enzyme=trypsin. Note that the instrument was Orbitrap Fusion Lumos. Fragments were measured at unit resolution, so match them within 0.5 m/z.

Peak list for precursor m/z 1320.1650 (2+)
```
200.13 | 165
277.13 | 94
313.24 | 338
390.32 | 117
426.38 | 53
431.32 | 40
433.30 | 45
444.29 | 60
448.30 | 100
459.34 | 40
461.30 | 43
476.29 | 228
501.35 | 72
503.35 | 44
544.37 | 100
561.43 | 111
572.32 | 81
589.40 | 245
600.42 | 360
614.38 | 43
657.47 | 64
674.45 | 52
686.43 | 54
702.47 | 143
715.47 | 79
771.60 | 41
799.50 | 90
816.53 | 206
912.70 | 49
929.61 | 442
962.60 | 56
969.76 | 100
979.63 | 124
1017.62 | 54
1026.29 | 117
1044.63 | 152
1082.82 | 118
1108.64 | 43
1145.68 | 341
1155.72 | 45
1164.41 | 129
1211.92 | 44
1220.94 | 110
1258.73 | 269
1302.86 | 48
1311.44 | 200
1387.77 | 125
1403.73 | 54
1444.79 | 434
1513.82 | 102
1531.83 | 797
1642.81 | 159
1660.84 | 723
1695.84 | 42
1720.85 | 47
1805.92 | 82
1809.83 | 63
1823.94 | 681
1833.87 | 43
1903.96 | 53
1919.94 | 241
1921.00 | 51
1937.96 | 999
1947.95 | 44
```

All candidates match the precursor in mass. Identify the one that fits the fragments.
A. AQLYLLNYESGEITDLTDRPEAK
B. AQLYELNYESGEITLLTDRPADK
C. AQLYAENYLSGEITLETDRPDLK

Choice A (AQLYLLNYESGEITDLTDRPEAK). Count the b and y ions that match: 28 for A, 9 for B and 7 for C.

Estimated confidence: near certain
Peak annotations: 1937.96 is y17 | 1531.83 is y14 | 1660.84 is y15 | 1823.94 is y16 | 929.61 is y8 | 1444.79 is y13 | 600.42 is y5 | 1145.68 is y10 | 313.24 is b3 | 1258.73 is y11 | 589.40 is b5 | 1919.94 is y17-H2O | 476.29 is b4 | 816.53 is y7 or b7 | 1311.44 is precursor-H2O^2 | 200.13 is b2 | 1642.81 is y15-H2O | 1044.63 is y9 | 702.47 is b6 | 1164.41 is y20^2 | 1387.77 is y12 | 979.63 is b8 | 1082.82 is y19^2 | 1026.29 is y18^2 | 561.43 is a5 | 1220.94 is y21^2 | 1513.82 is y14-H2O | 969.76 is y17^2 | 448.30 is a4 | 799.50 is b7-NH3 or y7-NH3 | 1805.92 is b16-H2O or y16-H2O | 572.32 is b5-NH3 | 715.47 is y6 | 444.29 is y4 | 962.60 is b8-NH3 | 426.38 is y4-H2O | 674.45 is a6 | 1108.64 is b9 | 459.34 is b4-NH3